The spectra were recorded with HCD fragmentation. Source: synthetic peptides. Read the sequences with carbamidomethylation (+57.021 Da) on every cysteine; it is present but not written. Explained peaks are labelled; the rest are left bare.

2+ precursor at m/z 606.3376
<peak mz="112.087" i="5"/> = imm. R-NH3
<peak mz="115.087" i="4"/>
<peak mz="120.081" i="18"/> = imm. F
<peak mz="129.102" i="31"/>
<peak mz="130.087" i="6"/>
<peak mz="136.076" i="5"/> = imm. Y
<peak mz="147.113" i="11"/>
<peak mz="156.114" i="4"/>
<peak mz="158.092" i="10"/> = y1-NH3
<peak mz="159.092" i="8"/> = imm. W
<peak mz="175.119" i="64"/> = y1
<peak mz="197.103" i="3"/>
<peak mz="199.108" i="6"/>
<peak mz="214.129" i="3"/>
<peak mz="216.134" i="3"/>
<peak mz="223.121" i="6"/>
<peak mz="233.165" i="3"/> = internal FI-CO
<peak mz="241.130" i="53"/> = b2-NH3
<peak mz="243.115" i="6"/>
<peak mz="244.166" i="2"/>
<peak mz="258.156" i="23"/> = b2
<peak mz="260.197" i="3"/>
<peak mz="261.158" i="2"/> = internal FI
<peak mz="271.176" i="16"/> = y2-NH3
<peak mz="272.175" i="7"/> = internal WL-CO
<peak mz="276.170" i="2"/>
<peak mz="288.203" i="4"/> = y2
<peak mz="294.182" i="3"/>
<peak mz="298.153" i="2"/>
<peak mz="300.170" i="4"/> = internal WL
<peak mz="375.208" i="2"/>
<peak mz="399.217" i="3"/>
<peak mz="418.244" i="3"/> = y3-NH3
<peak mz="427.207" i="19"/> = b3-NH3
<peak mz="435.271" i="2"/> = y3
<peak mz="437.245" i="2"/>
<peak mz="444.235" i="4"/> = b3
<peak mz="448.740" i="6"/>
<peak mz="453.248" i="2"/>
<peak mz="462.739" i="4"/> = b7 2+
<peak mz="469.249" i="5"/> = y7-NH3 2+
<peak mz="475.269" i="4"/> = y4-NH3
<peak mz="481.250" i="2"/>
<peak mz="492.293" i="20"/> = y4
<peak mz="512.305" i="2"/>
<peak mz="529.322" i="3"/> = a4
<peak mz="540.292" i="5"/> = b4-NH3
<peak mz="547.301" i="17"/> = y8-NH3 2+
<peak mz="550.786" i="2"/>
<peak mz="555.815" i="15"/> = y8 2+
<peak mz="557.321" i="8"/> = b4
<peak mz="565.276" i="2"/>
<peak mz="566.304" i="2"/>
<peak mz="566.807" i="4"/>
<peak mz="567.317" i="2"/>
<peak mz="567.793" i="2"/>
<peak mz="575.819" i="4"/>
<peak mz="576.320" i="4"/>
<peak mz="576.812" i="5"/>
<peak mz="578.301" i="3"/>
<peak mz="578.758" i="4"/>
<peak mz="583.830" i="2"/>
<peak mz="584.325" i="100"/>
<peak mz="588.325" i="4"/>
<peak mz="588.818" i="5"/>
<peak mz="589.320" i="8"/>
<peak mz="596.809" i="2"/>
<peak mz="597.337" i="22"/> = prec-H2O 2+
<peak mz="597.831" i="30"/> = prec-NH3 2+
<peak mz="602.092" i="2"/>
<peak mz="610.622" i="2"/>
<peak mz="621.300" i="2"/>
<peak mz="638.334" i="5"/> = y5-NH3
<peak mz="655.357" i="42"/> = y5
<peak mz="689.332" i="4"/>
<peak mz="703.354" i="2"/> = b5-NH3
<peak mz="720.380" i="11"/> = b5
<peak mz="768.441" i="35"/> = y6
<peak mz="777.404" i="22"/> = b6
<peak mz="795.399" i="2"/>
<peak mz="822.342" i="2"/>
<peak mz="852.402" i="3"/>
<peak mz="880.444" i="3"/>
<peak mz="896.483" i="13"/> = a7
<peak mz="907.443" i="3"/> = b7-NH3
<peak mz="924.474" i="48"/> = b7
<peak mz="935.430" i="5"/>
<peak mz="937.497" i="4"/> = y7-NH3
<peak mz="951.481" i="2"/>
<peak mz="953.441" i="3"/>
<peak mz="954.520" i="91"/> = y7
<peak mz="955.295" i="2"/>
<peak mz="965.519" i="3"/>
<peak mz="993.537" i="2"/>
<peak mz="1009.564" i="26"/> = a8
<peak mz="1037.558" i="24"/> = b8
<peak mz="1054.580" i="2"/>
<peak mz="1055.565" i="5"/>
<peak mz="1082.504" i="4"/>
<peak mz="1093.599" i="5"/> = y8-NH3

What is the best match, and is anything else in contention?
  TRWLYGFIR	99%

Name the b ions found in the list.
b2, b3, b4, b5, b6, b7 and b8.